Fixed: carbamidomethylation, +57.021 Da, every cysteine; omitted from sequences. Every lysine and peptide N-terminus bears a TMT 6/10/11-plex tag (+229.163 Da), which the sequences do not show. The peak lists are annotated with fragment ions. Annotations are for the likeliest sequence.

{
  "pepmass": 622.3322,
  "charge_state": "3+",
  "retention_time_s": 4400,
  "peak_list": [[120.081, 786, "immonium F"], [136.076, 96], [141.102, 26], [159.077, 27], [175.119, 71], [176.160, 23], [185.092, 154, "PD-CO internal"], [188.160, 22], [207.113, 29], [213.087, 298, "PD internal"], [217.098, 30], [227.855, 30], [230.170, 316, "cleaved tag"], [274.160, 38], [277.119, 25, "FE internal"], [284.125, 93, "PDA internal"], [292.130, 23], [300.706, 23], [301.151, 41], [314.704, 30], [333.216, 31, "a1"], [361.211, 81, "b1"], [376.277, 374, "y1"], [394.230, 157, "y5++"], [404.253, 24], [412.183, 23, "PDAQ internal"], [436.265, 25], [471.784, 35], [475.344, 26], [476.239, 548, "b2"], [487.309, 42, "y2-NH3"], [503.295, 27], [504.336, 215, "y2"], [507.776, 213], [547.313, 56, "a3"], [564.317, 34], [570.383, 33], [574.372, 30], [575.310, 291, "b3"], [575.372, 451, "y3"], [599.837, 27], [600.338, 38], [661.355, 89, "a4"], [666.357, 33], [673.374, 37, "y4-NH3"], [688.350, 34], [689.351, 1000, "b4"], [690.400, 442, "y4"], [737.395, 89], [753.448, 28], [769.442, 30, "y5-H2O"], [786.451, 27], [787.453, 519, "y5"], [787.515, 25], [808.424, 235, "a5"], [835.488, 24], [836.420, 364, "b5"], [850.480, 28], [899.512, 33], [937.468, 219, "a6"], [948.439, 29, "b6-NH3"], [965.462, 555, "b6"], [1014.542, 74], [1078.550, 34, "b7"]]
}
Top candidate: MDVNFEIPDAQK (99%)
Modified residues: only the fixed ones; Calculated mass: 1863.9806 Da; Precursor mass error: -3.1 ppm; Bond coverage: 11 of 11; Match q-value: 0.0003; Protein: Succinate--CoA ligase [ADP-forming] subunit beta, mitochondrial (ScsbetaA, Q95U38); Residues: 441-452

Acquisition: Sample from Drosophila melanogaster. Protein cleavage by trypsin. Dissociation method: HCD.